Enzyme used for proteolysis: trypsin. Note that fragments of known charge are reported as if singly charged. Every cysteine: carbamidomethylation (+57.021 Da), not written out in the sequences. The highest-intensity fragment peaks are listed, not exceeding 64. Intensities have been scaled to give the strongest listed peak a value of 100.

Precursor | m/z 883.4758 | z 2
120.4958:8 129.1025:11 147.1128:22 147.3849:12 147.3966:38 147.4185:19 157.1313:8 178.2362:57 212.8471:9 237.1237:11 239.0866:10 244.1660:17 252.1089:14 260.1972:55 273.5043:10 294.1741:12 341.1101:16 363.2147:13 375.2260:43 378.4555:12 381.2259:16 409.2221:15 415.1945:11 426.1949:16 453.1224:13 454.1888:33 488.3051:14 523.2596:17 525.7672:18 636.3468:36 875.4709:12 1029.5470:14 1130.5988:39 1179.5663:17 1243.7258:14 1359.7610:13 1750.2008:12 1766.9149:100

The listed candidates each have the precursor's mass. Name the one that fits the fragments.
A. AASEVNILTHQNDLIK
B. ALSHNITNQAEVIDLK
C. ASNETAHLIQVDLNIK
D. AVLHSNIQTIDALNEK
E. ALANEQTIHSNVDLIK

The peptide is ALSHNITNQAEVIDLK (B).

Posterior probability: 99%
Peak identities:
y2 260.20
y3 375.23
y10 1130.60
b6 636.35
y1 147.11
b10^2+ 525.77
b5 523.26
a3 244.17
b11 1179.57
b4 409.22
y9 1029.55
y4 488.31
internal TNQA 415.19
y1-18 129.10
a2 157.13